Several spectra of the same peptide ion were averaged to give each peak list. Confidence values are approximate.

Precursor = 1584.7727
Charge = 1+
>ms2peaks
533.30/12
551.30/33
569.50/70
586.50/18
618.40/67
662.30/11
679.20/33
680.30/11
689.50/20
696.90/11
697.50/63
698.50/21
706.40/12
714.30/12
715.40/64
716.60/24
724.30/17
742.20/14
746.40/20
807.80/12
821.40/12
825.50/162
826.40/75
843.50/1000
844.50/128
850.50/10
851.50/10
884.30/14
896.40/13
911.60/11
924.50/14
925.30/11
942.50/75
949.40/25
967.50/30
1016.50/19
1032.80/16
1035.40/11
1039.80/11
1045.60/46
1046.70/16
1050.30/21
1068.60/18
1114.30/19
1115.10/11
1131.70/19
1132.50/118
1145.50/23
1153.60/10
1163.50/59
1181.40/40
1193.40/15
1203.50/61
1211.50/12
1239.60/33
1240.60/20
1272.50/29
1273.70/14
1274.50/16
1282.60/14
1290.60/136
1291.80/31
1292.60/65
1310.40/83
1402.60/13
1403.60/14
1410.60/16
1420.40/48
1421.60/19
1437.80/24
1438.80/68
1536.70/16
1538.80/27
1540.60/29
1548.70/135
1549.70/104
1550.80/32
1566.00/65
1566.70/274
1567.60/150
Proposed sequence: FFSASCVPGATIEQK
Confidence: very strong
Other possibilities: none found
Modified residues: none
Calculated monoisotopic mass: 1583.7654 Da
Cleavages seen: 6 of 14
Protein: Ovotransferrin (P02789)
Order taken from the database: S3-A4, S5-C6, G9-E13, Q14-K15
Identified fragments: 843.50 = y8; 1566.70 = p-18; 825.50 = y8-18; 1290.60 = y13; 844.50 = y8 isotope; 1132.50 = y11; 1310.40 = b13; 826.40 = y8-18 isotope; 942.50 = y9; 1292.60 = b13-18; 1163.50 = b12-18; 949.40 = b10-18; 746.40 = y7

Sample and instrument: Taxon: Gallus gallus. Fragmented using CID. Fragment masses are of low resolution, good to about 0.5 m/z.